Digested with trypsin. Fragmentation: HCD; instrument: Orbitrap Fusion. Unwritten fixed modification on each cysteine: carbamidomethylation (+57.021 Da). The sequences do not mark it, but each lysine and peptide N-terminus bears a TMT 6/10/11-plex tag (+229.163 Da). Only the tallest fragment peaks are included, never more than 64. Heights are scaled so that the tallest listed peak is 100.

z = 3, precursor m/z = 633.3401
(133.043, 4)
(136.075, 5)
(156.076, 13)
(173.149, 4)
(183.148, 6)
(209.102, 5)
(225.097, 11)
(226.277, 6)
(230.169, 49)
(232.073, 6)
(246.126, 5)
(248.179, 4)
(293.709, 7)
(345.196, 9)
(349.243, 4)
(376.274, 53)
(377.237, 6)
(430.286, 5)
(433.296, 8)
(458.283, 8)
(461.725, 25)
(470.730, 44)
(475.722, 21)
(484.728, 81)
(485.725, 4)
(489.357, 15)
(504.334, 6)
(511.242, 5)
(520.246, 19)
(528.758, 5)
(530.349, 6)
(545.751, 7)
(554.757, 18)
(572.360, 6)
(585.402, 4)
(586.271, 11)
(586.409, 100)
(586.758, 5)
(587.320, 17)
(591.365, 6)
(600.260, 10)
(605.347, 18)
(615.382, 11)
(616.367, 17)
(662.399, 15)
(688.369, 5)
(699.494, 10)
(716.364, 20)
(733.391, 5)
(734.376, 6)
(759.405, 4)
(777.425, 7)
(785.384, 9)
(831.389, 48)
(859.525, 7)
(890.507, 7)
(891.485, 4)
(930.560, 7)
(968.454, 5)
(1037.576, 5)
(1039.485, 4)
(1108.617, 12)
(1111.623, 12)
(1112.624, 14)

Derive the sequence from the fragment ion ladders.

From precursor m/z 633.3401 and charge 3+, the neutral mass comes to 1896.998 Da.

y ladder (C-terminus first), start = water + proton (19.018):
y1 376.274: +357.256 = K(+229.16)
y2 489.357: +113.083 = L/I
y3 586.409: +97.052 = P
y4 699.494: +113.085 = L/I
y5 859.525: +160.031 = C(+57.02)
y6 930.560: +71.035 = A
Final y -> MH+: 967.45 = residues not identified by this step

b series, N-terminal residue first, counted from a proton (1.007):
b1 345.196: +344.189 = D with the terminal +229.16
b2 458.283: +113.087 = L/I
b3 587.320: +129.037 = E
b4 716.364: +129.044 = E
b5 831.389: +115.025 = D
b6 968.454: +137.065 = H
b7 1039.485: +71.031 = A

The matched peptide is DLEEDHACIPIK, calculated mass 1897.002 Da. The mass differences alone cannot distinguish L from I.

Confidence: 99%
Ion assignments: 133.043 (imm. C(cam)), 209.102 (int. HA), 230.169 (cleaved tag), 232.073 (int. AC), 293.709 (y3++), 345.196 (b1), 376.274 (y1), 430.286 (a2), 458.283 (b2), 475.722 (b6-H2O++), 484.728 (b6++), 489.357 (y2), 511.242 (b7-H2O++), 520.246 (b7++), 586.409 (y3), 587.320 (b3), 600.260 (b8++), 688.369 (a4), 699.494 (y4), 716.364 (b4), 831.389 (b5), 859.525 (y5), 930.560 (y6), 968.454 (b6), 1039.485 (b7)